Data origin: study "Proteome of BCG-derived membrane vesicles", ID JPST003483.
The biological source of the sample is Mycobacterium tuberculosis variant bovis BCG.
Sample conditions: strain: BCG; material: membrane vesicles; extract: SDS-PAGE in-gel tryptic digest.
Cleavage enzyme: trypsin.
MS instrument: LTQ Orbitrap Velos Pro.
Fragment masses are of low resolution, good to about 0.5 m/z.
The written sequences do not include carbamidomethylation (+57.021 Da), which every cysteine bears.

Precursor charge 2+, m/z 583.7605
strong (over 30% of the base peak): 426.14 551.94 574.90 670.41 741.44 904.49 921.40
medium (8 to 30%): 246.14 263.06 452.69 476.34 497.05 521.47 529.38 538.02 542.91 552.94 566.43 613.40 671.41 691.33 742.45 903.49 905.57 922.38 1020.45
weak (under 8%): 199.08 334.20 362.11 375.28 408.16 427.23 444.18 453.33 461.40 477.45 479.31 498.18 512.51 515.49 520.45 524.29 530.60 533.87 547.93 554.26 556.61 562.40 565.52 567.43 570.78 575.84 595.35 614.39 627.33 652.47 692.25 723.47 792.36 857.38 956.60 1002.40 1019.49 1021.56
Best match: M(ox)DYAGHTEVK
Certainty: 0.99
Not ruled out: n/a
Chemical formula: C49H75N13O18S
Monoisotopic mass: 1165.5074 Da
Matched intensity: 62%
Cleavages seen: 9 of 9
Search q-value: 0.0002
Organism: Mycobacterium tuberculosis
Precursor neutral mass: 1165.506 Da
Fragment annotation: 246.14 = y2, 375.28 = y3, 476.34 = y4, 613.40 = y5, 670.41 = y6, 741.44 = y7, 904.49 = y8, 1019.49 = y9, 263.06 = b2, 426.14 = b3, 554.26 = b5, 691.33 = b6, 792.36 = b7, 921.40 = b8, 1020.45 = b9, 595.35 = y5-H2O, 652.47 = y6-H2O, 723.47 = y7-H2O, 408.16 = b3-H2O, 479.31 = b4-H2O, 574.90 = precursor-H2O++, 427.23 = b3 13C, 477.45 = y4 13C, 614.39 = y5 13C, 671.41 = y6 13C, 692.25 = b6 13C, 742.45 = y7 13C, 905.57 = y8 13C, 922.38 = b8 13C, 1021.56 = b9 13C